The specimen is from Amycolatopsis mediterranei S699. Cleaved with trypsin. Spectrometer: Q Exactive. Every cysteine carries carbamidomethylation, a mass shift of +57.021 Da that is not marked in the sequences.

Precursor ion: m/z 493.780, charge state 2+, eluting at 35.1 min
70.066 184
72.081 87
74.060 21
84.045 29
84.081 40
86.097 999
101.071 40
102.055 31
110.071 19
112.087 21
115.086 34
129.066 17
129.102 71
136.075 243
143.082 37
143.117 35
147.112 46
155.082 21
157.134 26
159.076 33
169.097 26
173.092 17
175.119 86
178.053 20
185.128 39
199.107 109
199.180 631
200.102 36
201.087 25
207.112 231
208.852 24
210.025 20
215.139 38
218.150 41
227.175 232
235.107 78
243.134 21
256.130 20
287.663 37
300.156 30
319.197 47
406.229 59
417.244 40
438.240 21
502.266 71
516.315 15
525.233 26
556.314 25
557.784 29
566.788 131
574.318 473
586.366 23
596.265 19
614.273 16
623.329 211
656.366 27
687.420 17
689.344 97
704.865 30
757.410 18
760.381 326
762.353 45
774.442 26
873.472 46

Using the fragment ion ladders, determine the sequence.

The 2+ precursor at m/z 493.780 corresponds to a neutral mass of 985.545 Da.

The y ladder begins at 19.018 (water plus a proton) and is read from the C-terminus:
y1 147.112: +128.094 = K
y2 218.150: +71.038 = A
y3 319.197: +101.047 = T
y4 406.229: +87.032 = S
y6 574.318: +168.089 = perhaps A + P (order unknown)
y7 689.344: +115.026 = D
y8 760.381: +71.037 = A
y9 873.472: +113.091 = L/I
MH+ minus the last y ion: 113.08 = L/I

Combined: LLAD<168.089>STAK. These steps give only the mass of each gap. Each L may be isoleucine.

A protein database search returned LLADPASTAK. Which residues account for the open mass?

PA accounts for the 168.089 gap (calc. 168.090).
Total: 985.544 Da calculated, 985.545 Da from the precursor.

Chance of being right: 99%
What each peak is: 147.112 y1 | 218.150 y2 | 319.197 y3 | 406.229 y4 | 574.318 y6 | 287.663 y6(2+) | 689.344 y7 | 760.381 y8 | 873.472 y9 | 227.175 b2 | 129.102 y1-18 | 199.180 a2 | 155.082 TA-18 internal | 157.134 LA-28 internal | 159.076 AS internal | 169.097 PA internal | 173.092 TA internal | 185.128 LA internal | 256.130 PAS internal | 300.156 LAD internal | 70.066 immonium P | 74.060 immonium T | 84.081 immonium K-17 | 86.097 immonium L/I